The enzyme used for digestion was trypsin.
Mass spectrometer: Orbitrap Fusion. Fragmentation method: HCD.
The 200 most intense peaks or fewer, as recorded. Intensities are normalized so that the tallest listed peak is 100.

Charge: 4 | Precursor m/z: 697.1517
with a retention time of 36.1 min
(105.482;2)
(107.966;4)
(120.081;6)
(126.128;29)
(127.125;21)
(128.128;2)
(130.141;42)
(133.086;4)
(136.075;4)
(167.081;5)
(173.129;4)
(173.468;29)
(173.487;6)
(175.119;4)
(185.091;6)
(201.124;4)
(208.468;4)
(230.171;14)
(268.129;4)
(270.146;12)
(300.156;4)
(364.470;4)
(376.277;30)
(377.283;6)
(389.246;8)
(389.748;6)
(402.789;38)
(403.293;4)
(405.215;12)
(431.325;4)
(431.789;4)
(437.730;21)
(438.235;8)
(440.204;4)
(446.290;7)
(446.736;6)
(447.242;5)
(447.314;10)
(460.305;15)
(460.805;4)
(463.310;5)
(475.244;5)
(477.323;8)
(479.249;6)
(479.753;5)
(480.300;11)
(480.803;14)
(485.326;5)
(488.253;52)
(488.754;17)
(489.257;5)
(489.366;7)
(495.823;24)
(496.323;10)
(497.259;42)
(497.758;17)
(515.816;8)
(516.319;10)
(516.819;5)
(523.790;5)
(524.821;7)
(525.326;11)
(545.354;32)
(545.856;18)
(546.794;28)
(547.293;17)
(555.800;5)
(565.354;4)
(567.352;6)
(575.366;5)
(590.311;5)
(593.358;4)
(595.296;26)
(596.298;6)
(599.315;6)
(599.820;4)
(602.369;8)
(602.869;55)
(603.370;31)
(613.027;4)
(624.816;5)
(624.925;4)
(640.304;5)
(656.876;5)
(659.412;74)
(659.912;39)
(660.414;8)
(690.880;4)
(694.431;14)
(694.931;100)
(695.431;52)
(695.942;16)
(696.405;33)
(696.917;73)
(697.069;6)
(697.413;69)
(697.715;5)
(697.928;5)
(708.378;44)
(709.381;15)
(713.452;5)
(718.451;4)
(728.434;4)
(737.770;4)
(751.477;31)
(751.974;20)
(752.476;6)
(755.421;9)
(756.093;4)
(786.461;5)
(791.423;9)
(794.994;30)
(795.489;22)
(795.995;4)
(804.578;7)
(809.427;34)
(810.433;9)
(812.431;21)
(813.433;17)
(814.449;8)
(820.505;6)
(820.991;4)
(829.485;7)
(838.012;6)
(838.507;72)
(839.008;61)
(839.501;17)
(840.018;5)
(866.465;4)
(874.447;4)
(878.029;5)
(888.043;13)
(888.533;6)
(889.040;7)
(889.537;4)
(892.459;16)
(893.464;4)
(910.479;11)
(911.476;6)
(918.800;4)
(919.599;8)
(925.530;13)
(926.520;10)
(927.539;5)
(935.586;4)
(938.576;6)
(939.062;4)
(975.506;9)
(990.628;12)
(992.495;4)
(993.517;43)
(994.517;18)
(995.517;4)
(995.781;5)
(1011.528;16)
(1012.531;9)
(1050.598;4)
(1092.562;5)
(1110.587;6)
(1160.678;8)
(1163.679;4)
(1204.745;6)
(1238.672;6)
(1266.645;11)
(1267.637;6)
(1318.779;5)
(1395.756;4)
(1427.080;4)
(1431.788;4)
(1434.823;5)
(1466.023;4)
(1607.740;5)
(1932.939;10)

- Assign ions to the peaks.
  y(1) +K[+229.1629] 376.28
y(3) +AK[+229.1629] 804.58
y(3)^2 402.79
y(4) +D 919.60
y(4)^2 460.31
y(5) +A 990.63
y(5)^2 495.82
y(6)^2 +V 545.35
y(7) +D 1204.75
y(7)^2 602.87
y(8)^2 +L 659.41
y(9)^2 +A 694.93
y(10)^2 +L 751.48
y(11)^2 +S 794.99
y(12)^2 +S 838.51
y(13)^2 +V 888.04
y(14)^2 +T 938.58
b(3) +[+229.1629]-DSY 595.30
b(4) +L 708.38
b(5) +T 809.43
b(6) +T 910.48
b(7) +T 1011.53
b(8) +V 1110.59
b(5)-18 791.42
b(6)-18 892.46
b(7)-18 993.52
b(8)-18 1092.56
b(10)-18 1266.65
int(TV-28) 173.13
int(TV) 201.12
int(ALD) 300.16
int(YLTT) 479.25
immonium Y 136.08
intact tag 230.17
reporter 126.13
reporter 127.13
reporter 128.13
reporter 130.14
y(1) isotope 377.28
y(3)^2 isotope 403.29
y(4)^2 isotope 460.81
y(5)^2 isotope 496.32
y(6)^2 isotope 545.86
b(3) isotope 596.30
y(7)^2 isotope 603.37
y(8)^2 isotope 659.91
y(8)^2 2nd isotope 660.41
y(9)^2 isotope 695.43
b(4) isotope 709.38
y(10)^2 isotope 751.97
y(10)^2 2nd isotope 752.48
b(5) isotope 810.43
y(12)^2 isotope 839.01
b(6)-18 isotope 893.46
b(6) isotope 911.48
b(7)-18 isotope 994.52
b(7)-18 2nd isotope 995.52
b(7) isotope 1012.53

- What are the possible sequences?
  [+229.1629]-DSYLTTTVSSLALDVADAK[+229.1629]K[+229.1629] [99%]

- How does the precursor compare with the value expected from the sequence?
  The mass error is +1.7 ppm, as the calculated m/z is 697.1505.

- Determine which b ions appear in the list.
  b3, b4, b5, b6, b7 and b8.